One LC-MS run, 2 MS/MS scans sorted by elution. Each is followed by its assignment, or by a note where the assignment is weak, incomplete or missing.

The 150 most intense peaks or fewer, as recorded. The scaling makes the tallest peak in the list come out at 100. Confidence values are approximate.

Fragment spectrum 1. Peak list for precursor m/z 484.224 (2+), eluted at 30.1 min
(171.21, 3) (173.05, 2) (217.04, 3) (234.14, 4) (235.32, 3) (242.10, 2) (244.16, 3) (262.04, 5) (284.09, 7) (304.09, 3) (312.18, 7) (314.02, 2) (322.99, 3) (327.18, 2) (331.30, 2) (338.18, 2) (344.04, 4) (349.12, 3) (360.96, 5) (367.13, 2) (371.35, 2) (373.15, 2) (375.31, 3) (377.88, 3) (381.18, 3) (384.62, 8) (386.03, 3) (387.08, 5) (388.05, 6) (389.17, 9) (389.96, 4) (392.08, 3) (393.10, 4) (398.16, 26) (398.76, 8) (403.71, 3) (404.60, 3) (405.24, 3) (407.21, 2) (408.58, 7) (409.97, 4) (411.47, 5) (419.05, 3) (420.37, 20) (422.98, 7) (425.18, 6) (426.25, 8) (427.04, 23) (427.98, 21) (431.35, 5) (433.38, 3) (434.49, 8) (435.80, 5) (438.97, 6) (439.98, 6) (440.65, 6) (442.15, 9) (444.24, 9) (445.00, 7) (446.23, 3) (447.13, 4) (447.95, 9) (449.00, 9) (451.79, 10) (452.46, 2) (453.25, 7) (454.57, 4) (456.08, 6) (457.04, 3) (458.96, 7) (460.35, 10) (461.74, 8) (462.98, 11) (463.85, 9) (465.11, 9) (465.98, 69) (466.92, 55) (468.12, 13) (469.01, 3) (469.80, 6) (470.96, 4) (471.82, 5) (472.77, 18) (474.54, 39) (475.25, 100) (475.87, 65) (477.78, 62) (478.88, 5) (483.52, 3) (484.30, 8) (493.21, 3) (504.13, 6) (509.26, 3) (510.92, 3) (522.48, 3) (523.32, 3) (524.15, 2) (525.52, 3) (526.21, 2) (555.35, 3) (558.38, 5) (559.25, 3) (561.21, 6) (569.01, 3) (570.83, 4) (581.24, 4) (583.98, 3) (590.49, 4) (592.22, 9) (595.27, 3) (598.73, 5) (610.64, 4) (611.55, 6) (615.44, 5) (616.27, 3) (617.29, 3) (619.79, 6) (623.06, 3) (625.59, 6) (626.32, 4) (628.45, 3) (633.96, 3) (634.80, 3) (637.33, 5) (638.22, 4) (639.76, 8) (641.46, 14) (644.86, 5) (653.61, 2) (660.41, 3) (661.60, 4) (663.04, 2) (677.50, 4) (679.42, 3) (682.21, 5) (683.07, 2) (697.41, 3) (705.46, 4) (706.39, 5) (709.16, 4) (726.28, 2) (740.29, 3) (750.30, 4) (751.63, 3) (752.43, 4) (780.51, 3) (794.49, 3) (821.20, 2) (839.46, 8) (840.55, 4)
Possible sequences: none found

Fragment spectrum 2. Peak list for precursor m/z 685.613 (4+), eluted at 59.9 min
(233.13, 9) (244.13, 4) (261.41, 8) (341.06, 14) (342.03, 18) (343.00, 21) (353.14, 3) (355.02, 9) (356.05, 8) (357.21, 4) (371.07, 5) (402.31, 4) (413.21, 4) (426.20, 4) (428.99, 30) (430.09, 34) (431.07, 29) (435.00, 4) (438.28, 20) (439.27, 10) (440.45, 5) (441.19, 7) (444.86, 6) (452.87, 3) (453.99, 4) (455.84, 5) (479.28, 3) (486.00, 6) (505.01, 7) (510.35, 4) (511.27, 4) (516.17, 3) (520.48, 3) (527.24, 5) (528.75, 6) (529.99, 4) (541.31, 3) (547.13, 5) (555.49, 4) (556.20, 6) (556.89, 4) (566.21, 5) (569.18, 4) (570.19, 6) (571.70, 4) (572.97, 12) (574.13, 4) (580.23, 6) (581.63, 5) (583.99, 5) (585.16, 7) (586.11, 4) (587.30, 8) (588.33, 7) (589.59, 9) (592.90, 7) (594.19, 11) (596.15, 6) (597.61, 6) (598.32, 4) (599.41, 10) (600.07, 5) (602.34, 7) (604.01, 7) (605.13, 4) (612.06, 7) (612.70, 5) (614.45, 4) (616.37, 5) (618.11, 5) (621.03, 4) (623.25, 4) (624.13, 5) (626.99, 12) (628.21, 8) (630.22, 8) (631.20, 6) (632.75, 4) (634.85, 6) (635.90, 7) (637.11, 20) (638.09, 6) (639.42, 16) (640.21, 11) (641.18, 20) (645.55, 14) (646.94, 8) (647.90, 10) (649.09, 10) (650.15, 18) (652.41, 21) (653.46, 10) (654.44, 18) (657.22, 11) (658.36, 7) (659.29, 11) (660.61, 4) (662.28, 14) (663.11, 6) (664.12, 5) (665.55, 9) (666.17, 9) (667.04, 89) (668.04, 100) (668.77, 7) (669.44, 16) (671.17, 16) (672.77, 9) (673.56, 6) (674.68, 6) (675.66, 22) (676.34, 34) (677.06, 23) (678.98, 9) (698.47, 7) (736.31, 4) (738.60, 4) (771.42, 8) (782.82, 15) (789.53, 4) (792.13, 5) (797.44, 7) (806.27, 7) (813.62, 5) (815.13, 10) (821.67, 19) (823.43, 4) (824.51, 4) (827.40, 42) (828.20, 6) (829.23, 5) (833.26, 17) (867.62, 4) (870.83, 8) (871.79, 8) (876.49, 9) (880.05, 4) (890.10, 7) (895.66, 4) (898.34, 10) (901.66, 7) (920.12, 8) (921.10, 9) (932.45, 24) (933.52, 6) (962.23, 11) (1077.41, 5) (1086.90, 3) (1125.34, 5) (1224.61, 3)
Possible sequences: unassigned

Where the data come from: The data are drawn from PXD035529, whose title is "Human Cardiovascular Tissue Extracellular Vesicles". Sample conditions: organism: Homo sapiens; material: aortic valve tissue extracellular vesicles. Enzyme: trypsin. Instrument used: Orbitrap Fusion Lumos. Fragmentation used: CID. The fragment scans are low resolution (about ±0.5 m/z).